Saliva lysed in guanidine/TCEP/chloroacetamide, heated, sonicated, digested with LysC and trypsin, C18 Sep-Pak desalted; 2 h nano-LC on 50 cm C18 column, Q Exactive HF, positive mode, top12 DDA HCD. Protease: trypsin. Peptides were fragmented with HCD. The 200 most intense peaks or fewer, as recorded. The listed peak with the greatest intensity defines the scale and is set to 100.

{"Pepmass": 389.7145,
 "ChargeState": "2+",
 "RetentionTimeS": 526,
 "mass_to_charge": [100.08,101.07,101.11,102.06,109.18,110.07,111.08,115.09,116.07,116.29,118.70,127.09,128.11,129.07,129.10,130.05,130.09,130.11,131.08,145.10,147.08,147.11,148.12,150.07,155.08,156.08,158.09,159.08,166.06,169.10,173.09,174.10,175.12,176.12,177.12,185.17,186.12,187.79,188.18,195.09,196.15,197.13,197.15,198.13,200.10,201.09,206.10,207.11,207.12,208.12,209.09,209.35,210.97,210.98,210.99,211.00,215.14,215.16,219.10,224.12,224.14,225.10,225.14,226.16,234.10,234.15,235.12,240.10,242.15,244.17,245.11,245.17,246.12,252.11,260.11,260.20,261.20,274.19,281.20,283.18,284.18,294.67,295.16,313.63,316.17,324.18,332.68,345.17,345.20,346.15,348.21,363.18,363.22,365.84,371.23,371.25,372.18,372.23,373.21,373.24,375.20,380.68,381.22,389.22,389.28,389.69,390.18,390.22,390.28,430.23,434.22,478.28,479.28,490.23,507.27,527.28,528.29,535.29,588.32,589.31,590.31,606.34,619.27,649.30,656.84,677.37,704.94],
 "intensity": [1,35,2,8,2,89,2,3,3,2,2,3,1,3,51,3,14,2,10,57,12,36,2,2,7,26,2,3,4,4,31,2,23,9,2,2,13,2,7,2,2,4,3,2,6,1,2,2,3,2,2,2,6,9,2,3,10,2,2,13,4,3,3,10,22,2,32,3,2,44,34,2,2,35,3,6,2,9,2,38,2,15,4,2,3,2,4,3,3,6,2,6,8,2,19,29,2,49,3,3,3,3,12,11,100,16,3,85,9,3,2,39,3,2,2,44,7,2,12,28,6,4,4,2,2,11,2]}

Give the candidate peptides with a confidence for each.
TAQPHPK
Estimated confidence: confident, 99%

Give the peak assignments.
{"101.07": "immonium Q", "101.11": "immonium K", "110.07": "immonium H", "111.08": "immonium H M+1", "129.10": "y1-18", "130.09": "y1-17", "130.11": "y1-18 M+1", "145.10": "a2", "147.11": "y1", "148.12": "y1 M+1", "155.08": "b2-18", "173.09": "b2", "174.10": "b2 M+1", "226.16": "y2-18", "244.17": "y2", "245.17": "y2 M+1", "295.16": "y5-17^2+", "363.18": "int. QPH", "363.22": "y3-18", "381.22": "y3", "434.22": "int. AQPH", "478.28": "y4", "479.28": "y4 M+1", "589.31": "y5-17", "590.31": "y5-17 M+1", "606.34": "y5", "677.37": "y6"}

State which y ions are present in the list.
y1, y2, y3, y4, y5 and y6.

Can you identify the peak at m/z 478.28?
m/z 478.28 is labelled y4, which refers to the last 4 residues (PHPK), charge 1+.